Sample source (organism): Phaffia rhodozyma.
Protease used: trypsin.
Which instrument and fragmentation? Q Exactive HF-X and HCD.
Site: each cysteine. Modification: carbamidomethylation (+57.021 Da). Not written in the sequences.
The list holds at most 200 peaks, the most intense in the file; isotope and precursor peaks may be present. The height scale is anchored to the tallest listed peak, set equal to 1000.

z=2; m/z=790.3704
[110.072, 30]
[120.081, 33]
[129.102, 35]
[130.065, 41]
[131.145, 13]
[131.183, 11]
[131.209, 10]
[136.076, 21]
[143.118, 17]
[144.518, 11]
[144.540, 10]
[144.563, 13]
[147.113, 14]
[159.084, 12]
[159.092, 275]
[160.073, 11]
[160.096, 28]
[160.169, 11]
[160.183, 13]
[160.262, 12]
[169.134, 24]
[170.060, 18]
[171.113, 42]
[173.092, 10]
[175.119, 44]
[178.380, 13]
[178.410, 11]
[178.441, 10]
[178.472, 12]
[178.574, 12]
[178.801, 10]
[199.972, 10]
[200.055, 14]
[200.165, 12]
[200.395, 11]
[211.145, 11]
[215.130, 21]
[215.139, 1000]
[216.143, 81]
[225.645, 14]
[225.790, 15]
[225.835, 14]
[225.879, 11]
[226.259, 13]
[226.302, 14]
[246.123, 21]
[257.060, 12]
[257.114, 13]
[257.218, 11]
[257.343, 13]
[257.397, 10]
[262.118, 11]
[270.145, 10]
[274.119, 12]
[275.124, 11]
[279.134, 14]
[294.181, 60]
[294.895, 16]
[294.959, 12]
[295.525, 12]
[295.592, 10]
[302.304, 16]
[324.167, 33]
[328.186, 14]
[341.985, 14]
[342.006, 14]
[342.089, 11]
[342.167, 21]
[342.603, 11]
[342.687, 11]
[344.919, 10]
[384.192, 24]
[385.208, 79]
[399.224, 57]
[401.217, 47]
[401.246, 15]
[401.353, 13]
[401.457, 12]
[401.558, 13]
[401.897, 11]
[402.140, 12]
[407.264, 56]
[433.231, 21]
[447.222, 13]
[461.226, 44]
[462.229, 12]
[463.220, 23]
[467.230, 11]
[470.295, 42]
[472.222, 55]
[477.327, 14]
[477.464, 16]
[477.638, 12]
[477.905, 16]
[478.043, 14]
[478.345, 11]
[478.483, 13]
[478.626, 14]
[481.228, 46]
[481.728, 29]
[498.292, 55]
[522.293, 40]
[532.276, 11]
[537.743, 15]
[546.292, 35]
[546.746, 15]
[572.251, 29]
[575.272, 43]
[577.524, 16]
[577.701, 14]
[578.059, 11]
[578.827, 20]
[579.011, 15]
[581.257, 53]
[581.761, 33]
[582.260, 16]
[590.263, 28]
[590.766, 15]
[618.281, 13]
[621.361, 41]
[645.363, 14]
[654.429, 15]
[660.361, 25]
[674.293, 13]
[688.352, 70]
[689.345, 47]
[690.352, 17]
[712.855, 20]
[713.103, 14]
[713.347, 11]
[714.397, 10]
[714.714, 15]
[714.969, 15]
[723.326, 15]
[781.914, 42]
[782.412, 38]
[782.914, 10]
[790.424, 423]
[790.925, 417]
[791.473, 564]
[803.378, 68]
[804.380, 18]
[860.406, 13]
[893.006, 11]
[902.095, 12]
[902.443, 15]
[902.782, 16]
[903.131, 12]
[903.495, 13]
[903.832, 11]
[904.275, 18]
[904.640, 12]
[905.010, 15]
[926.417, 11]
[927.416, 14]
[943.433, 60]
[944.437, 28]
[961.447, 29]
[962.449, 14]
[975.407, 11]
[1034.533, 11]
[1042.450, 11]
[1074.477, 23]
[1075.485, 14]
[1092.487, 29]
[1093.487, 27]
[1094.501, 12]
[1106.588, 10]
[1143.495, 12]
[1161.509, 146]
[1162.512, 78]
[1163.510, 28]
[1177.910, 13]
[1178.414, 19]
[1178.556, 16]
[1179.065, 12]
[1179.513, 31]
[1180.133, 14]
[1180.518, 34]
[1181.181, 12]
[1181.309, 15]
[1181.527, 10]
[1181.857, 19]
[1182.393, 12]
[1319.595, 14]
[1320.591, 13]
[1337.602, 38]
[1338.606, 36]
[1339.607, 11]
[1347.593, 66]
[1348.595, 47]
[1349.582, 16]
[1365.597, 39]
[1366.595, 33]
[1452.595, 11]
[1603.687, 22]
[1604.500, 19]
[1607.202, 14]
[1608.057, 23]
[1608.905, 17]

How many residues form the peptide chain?
14 residues long.

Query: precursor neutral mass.
A neutral mass of 1578.726 Da follows from (m/z − 1.00728) × 2.

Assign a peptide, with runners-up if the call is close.
SVHHNIDGTMSWPV (0.99)

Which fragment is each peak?
110.072 -> immonium H, 159.092 -> immonium W, 160.096 -> immonium W iso1, 215.139 -> y2, 216.143 -> y2 iso1, 246.123 -> internal SW-CO, 274.119 -> internal SW, 275.124 -> internal HH, 324.167 -> b3, 401.217 -> y3, 433.231 -> a4, 461.226 -> b4, 462.229 -> b4 iso1, 472.222 -> b9-H2O++, 481.228 -> b9++, 481.728 -> b9++ iso1, 537.743 -> b10-H2O++, 546.746 -> b10++, 575.272 -> b5, 581.257 -> b11-H2O++, 581.761 -> b11-H2O++ iso1, 582.260 -> b11-H2O++ iso2, 590.263 -> b11++, 590.766 -> b11++ iso1, 660.361 -> a6, 674.293 -> b12-H2O++, 688.352 -> b6, 803.378 -> b7, 804.380 -> b7 iso1, 860.406 -> b8, 943.433 -> b9-H2O, 944.437 -> b9-H2O iso1, 961.447 -> b9, 962.449 -> b9 iso1, 1074.477 -> b10-H2O, 1075.485 -> b10-H2O iso1, 1092.487 -> b10, 1093.487 -> b10 iso1, 1161.509 -> b11-H2O, 1162.512 -> b11-H2O iso1, 1163.510 -> b11-H2O iso2, 1179.513 -> b11, 1180.518 -> b11 iso1, 1181.527 -> b11 iso2, 1337.602 -> a12, 1338.606 -> a12 iso1, 1339.607 -> a12 iso2, 1347.593 -> b12-H2O, 1348.595 -> b12-H2O iso1, 1365.597 -> b12, 1366.595 -> b12 iso1

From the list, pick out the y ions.
y2 and y3.